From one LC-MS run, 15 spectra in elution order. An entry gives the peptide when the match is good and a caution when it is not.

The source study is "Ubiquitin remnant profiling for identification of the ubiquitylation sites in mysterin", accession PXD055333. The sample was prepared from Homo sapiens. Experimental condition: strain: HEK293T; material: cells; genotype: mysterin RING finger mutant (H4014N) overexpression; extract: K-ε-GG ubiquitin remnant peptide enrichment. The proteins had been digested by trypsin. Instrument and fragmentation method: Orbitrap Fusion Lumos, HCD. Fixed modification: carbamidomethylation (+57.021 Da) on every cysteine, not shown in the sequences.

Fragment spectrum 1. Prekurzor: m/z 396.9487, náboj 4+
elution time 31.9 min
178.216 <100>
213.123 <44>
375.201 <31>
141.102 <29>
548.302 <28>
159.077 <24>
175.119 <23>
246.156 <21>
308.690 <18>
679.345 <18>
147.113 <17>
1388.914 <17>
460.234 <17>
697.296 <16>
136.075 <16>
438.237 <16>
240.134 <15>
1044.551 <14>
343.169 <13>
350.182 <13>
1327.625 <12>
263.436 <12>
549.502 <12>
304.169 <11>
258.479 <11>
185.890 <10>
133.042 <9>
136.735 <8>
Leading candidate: SASASHQADIK[+114.0429]EAR
Conf.: 0.90
Modified residues: a diglycine remnant of ubiquitin on K11 | Error: +0.3 ppm | Taxon: Homo sapiens
Fragment assignments: y1 at 175.12, y2 at 246.16, y3 at 375.20, y8 at 1044.55, b2 at 159.08

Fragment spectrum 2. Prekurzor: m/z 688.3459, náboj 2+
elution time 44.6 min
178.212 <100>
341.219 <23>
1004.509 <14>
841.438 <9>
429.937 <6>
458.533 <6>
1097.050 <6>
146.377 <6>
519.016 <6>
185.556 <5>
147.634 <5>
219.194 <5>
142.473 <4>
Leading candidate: EK[+114.0429]YGINTDPPK
Conf.: 0.90
Modified residues: a diglycine remnant of ubiquitin on K2 | Error: -0.5 ppm | Taxon: Homo sapiens
Fragment assignments: y3 at 341.22, y8 at 841.44, y9 at 1004.51

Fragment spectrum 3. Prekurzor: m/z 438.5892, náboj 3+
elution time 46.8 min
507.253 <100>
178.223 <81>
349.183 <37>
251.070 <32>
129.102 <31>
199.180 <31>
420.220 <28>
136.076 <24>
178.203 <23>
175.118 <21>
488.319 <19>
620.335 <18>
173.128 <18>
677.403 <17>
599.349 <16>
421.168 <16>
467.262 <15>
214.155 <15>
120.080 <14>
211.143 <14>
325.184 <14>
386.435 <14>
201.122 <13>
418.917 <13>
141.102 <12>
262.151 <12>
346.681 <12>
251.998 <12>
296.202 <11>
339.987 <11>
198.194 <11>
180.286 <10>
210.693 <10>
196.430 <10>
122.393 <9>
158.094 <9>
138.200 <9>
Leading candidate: QIK[+114.0429]PLLSASSR
Conf.: 0.99
Modified residues: a diglycine remnant of ubiquitin on K3 | Error: -0.4 ppm | Taxon: Homo sapiens
Fragment assignments: y1 at 175.12, y2 at 262.15, y3 at 349.18, y4 at 420.22, y5 at 507.25, y6 at 620.34, y1-NH3 at 158.09, b3-NH3 at 467.26, b5-NH3 at 677.40, a2 at 214.16

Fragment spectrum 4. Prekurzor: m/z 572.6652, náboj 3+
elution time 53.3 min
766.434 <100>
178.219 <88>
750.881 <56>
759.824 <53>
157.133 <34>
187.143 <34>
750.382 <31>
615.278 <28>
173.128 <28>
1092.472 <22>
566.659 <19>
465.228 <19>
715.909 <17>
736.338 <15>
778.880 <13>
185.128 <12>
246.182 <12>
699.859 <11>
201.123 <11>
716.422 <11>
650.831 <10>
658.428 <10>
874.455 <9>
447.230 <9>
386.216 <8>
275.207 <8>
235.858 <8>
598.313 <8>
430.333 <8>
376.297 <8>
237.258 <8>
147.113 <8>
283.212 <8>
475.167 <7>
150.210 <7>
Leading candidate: ALTQRPDYIK[+114.0429]AVVK
Conf.: 0.90
Modified residues: a diglycine remnant of ubiquitin on K10 | Error: +0.4 ppm | Taxon: Homo sapiens
Fragment assignments: y1 at 147.11, y2 at 246.18, y3 2+ at 173.13, y5 at 658.43, y11 2+ at 715.91, y12 2+ at 766.43, b2 at 185.13, a2 at 157.13, parent-H2O 3+ at 566.66, int TQR at 386.22

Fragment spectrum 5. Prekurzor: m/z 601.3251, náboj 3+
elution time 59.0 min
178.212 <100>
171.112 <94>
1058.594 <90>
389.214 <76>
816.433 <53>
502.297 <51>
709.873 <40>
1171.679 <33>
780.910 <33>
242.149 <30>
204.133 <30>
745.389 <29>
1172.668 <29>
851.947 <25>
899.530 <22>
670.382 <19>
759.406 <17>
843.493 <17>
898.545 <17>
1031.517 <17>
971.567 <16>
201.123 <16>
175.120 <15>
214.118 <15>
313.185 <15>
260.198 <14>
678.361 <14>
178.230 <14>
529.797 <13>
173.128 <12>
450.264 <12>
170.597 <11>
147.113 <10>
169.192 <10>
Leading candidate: VAAAASCLSQK[+114.0429]VLGQGK
Conf.: 0.99
Modified residues: a diglycine remnant of ubiquitin on K11 | Error: +1.0 ppm | Taxon: Homo sapiens
Fragment assignments: y1 at 147.11, y2 at 204.13, y4 at 389.21, y5 at 502.30, y7 at 843.49, y8 at 971.57, y9 at 1058.59, y9 2+ at 529.80, y10 at 1171.68, y12 2+ at 709.87, y13 2+ at 745.39, y14 2+ at 780.91, y15 2+ at 816.43, y16 2+ at 851.95, b2 at 171.11, b3 at 242.15, b4 at 313.19, int LS-CO at 173.13, int LS at 201.12, int AAA at 214.12

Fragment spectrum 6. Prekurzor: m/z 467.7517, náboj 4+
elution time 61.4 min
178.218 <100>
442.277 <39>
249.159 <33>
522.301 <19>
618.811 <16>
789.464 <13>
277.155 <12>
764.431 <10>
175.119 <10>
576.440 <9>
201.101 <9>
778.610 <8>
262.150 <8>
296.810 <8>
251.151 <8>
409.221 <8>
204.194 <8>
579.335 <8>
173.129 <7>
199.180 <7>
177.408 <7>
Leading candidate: YLIK[+114.0429]ACDTPLHPLGR
Conf.: 0.90
Modified residues: a diglycine remnant of ubiquitin on K4 | Error: +0.1 ppm | Taxon: Homo sapiens
Fragment assignments: y1 at 175.12, y4 at 442.28, y5 at 579.34, y11 2+ at 618.81, b2 at 277.16, a2 at 249.16

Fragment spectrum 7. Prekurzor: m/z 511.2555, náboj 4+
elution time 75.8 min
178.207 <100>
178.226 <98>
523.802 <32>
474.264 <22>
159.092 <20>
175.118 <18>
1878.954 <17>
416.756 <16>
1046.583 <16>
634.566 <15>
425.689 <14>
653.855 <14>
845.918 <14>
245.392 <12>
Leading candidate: SMEDFVTWVDSSK[+114.0429]IKR
Conf.: 0.50
Alternatives: SMEDFVTWVDSSKIK[+114.0429]R 0.40
Taxon: Homo sapiens
Fragment assignments, assuming the first: y1 at 175.12, y6 2+ at 416.76, y7 2+ at 474.26, y8 at 1046.58, y8 2+ at 523.80, Imm-W at 159.09

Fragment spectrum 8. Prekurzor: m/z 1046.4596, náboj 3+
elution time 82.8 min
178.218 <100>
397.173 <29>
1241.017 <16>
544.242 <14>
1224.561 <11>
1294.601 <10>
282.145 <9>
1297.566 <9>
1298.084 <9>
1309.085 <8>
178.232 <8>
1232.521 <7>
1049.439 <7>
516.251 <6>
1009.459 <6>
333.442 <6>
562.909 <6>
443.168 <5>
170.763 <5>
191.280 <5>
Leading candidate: [-17.0265]-QAVDFLSNEGHIYSTVDDDHFK[+114.0429]STDAE
Conf.: 0.60
Fragment assignments: y21 2+ at 1241.02, y22 2+ at 1297.57, b3 at 282.15, b4 at 397.17, b5 at 544.24, b12 at 1294.60, y21-NH3 2+ at 1232.52

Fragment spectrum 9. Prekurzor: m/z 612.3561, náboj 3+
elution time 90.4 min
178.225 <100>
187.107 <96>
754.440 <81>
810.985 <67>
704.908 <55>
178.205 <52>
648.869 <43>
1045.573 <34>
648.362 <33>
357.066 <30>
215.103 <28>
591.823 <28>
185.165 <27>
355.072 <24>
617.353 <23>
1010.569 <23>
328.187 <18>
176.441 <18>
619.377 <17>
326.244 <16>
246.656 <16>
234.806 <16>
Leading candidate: DVLVLLHK[+114.0429]WSLIER
Conf.: 0.99
Modified residues: a diglycine remnant of ubiquitin on K8 | Error: -0.0 ppm | Taxon: Homo sapiens
Fragment assignments: y5 at 617.35, y7 at 1045.57, y8 2+ at 591.82, y9 2+ at 648.36, y10 2+ at 704.91, y11 2+ at 754.44, y12 2+ at 810.99, b2 at 215.10, b3 at 328.19, a2 at 187.11, int LVL at 326.24, y9 2+ isotope at 648.87

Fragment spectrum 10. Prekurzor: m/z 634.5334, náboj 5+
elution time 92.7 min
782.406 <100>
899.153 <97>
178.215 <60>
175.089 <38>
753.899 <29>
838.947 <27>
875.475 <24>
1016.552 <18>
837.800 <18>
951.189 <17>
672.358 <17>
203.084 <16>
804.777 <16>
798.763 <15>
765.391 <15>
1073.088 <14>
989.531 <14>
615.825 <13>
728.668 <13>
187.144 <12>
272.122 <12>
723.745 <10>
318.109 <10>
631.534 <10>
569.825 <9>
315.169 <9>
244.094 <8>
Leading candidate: MADGVANVEHILK[+114.0429]IGYLNDRVDELLEK
Conf.: 0.90
Modified residues: a diglycine remnant of ubiquitin on K13 | Error: +0.7 ppm | Taxon: Homo sapiens
Fragment assignments: y10 2+ at 615.83, y11 2+ at 672.36, y12 2+ at 753.90, y13 2+ at 782.41, y14 2+ at 838.95, y16 2+ at 1016.55, y17 2+ at 1073.09, y21 3+ at 875.48, y22 3+ at 899.15, y24 3+ at 951.19, y25 3+ at 989.53, b2 at 203.08, b3 at 318.11, a2 at 175.09, int ADG at 244.09, int DGV at 272.12

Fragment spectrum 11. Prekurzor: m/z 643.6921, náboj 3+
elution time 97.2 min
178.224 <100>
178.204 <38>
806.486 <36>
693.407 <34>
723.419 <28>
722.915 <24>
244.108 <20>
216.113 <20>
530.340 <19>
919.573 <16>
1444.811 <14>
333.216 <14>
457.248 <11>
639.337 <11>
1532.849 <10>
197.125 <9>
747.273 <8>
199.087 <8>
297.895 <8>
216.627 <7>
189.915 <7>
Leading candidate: GWGALPAEDLLLYLK[+114.0429]R
Conf.: 0.90
Modified residues: a diglycine remnant of ubiquitin on K15 | Error: +1.3 ppm | Taxon: Homo sapiens
Fragment assignments: y3 at 530.34, y4 at 693.41, y5 at 806.49, y6 at 919.57, y11 at 1444.81, y11 2+ at 722.92, b2 at 244.11, a2 at 216.11, int PAEDLL at 639.34, y11 2+ isotope at 723.42

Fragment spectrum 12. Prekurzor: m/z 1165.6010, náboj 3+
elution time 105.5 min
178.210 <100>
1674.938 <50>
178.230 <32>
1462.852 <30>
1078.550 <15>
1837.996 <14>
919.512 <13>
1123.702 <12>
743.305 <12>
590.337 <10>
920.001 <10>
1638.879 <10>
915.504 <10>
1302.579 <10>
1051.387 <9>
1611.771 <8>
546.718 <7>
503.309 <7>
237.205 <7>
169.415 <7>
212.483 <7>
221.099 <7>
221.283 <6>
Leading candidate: CPEDQLPLDYAK[+114.0429]IYPDPELEVQVLGLPIR
Conf.: 0.60
Fragment assignments: y10 at 1123.70, y13 at 1462.85, y15 at 1674.94, y16 at 1838.00, y16 2+ at 919.51, b6 at 743.31, b11 at 1302.58

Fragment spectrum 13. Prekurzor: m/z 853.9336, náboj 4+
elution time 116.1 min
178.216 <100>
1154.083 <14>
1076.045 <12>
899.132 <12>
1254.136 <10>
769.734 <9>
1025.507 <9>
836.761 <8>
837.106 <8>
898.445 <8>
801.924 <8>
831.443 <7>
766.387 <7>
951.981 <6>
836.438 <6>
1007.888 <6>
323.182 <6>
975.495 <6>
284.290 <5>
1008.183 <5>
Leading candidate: YGATVDLWSIGVTFYHAATGSLPFRPFEGPR
Conf.: 0.60
Fragment assignments: y15 2+ at 801.92, y17 2+ at 951.98, y18 2+ at 1025.51, y19 2+ at 1076.05, y21 2+ at 1154.08, y21 3+ at 769.73, y23 2+ at 1254.14, y23 3+ at 836.44, y24 3+ at 898.45

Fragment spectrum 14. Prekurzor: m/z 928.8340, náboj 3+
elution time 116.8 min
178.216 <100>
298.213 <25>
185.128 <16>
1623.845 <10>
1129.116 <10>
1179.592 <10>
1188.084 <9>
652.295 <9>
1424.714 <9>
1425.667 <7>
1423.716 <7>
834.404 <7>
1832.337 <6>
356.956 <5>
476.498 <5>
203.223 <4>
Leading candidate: ALLLPDYYLVTVMLSGIK[+114.0429]CPTFR
Conf.: 0.60
Fragment assignments: y9 at 1179.59, y11 at 1423.72, y13 at 1623.85, b2 at 185.13, b3 at 298.21, int PDYYL at 652.30, y11 isotope at 1424.71

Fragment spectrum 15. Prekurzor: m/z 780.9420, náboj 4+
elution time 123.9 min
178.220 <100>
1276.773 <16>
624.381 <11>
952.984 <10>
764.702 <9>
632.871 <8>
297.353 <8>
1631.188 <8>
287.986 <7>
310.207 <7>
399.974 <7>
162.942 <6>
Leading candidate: NPSGLTQYIPVLVDSFLPLLK[+114.0429]SPLAAPR
Conf.: 0.60
Fragment assignments: y6 at 624.38, y11 at 1276.77